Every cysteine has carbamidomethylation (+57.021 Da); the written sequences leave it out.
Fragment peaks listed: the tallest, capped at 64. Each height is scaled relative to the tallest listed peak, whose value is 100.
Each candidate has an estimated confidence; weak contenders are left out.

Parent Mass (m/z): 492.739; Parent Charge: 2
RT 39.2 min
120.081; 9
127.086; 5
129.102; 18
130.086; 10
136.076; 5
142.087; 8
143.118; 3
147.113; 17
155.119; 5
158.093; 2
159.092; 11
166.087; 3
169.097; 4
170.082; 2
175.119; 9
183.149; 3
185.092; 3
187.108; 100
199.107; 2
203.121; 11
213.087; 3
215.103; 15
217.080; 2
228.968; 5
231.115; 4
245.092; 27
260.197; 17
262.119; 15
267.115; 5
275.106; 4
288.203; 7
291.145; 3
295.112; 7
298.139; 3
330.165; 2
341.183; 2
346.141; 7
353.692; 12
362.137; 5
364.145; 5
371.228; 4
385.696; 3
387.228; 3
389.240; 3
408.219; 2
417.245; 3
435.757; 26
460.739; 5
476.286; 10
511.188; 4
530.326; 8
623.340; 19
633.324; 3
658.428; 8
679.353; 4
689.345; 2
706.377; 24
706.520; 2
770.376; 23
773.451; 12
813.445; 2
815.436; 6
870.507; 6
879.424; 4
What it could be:
- DVM[+15.9949]FSELK | 99%
Modified residues: oxidation on M3
Molecular formula: C43H69N9O15S
Share of listed intensity explained: 49%
Cleavages seen: 5 of 7
Ion assignments: a2 = 187.108 | y6-CH4SO = 706.377 | y6 = 770.376 | y5 = 623.340 | y1-H2O = 129.102 | y2 = 260.197 | y1 = 147.113 | b2 = 215.103 | y1-NH3 = 130.086 | Imm-F = 120.081 | precursor-CH4SO++ = 460.739 | b3 = 362.137 | y3-H2O = 371.228 | int. M[+15.9949]FSE = 511.188 | y3 = 389.240 | b3-CH4SO = 298.139 | int. SEL = 330.165

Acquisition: The sample: organism: Metallosphaera javensis; material: whole cells; treatment: none (host monoculture). Proteins were digested with trypsin. The instrument in this experiment was Orbitrap Exploris 480; ions were fragmented by HCD.